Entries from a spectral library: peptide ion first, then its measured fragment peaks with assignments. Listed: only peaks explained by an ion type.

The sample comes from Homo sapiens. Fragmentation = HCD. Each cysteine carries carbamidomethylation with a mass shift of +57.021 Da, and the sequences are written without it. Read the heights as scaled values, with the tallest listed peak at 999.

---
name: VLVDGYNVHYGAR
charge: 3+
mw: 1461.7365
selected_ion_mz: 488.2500
masses: [110.07,136.08,175.12,185.16,187.11,193.10,209.14,213.16,215.10,221.09,237.13,272.12,278.11,302.15,303.18,335.14,336.12,408.71,450.16,466.24,490.24,518.75,567.76,576.26,586.28,603.30,616.79,617.29,625.80,682.34,702.37,799.39,816.41,979.47,980.49,1036.49,1151.52]
heights: [118,251,130,999,59,95,82,479,93,48,95,119,55,119,235,80,73,115,80,525,98,532,93,570,42,941,82,86,370,47,273,55,497,48,49,205,223]
ion: ["imm H","imm Y","y1","a2","int(VD-CO)","int(GY-CO)","int(VH-CO)","b2","int(VD)","int(GY)","int(VH)","int(VDG)","int(YN)","y5++","y3","int(GYN)","int(DGY)","y7++","int(DGYN)","y4","y8++","y9++","y10-NH3++","y10++","y5-NH3","y5","y11-H2O++","y11-NH3++","y11++","y12++","y6","y7-NH3","y7","y8","b9-NH3","y9","y10"]
Posterior probability: 0.90

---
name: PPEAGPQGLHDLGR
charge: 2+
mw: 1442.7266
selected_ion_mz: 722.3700
masses: [110.07,158.09,175.12,195.11,215.12,227.10,229.12,232.14,299.17,324.16,345.23,395.20,460.26,560.80,561.30,597.31,673.84,767.42,992.54,1049.56,1099.53,1120.60,1249.64,1346.71]
heights: [67,104,368,344,65,135,119,168,540,195,999,98,102,115,120,134,490,316,408,363,167,396,146,117]
ion: ["imm H","y1-NH3","y1","b2","y2-NH3","int(PE)","int(DL)","y2","int(QGL)","b3","y3","b4","y4","y11++","y11++ isotope","y5","y13++","y7","y9","y10","b11","y11","y12","y13"]
Posterior probability: 0.90